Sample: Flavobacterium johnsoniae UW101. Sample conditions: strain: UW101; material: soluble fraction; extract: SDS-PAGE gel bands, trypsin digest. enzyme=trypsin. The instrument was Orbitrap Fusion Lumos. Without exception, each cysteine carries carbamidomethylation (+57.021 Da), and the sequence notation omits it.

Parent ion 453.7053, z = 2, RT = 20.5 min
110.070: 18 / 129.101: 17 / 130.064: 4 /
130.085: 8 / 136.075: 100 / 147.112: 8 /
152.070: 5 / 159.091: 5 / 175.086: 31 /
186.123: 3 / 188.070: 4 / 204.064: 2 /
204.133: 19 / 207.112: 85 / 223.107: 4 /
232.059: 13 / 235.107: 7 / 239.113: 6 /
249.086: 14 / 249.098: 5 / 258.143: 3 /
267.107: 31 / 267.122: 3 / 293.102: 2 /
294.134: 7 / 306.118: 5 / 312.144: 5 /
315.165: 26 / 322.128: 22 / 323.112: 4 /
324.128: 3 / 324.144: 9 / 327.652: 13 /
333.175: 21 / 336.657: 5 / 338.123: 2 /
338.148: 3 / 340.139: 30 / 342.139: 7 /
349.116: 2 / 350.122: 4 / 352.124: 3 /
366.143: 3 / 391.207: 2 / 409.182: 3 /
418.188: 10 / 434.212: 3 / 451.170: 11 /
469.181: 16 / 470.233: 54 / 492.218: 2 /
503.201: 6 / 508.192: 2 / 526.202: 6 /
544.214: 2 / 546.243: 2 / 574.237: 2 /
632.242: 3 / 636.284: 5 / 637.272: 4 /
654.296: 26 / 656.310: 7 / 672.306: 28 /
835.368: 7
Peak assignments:
- y(1), 147.112
- y(2), 204.133
- y(3), 333.175
- y(4), 470.233
- y(5), 672.306
- y(5)^2, 336.657
- y(6), 835.368
- y(6)^2, 418.188
- b(2), 235.107
- b(4), 574.237
- y(1)-H2O, 129.101
- y(1)-NH3, 130.085
- y(2)-H2O, 186.123
- y(3)-H2O, 315.165
- y(5)-H2O, 654.296
- y(5)-H2O^2, 327.652
- a(2), 207.112
- a(3), 409.182
- a(4), 546.243
- internal HE-CO, 239.113
- internal HE-H2O, 249.098
- internal HE, 267.107
- internal HEG-H2O, 306.118
- internal W(+15.99)H-CO, 312.144
- internal HEG, 324.128
- internal YW(+15.99)-CO, 338.148
- internal W(+15.99)H, 340.139
- internal YW(+15.99), 366.143
- internal W(+15.99)HE-H2O, 451.170
- internal W(+15.99)HE, 469.181
- internal YW(+15.99)H, 503.201
- internal W(+15.99)HEG, 526.202
- internal YW(+15.99)HE, 632.242
- immonium H, 110.070
- immonium Y, 136.075
- immonium W, 159.091
ID: AYW(+15.99)HEGK (0.90)
Modifications: oxidation on W3
Precursor mass error: -7.8 ppm
Matched intensity: 78%
Backbone bonds with an ion: 6 of 6
Protein's organism: Flavobacterium johnsoniae
Measured neutral mass: 905.396 Da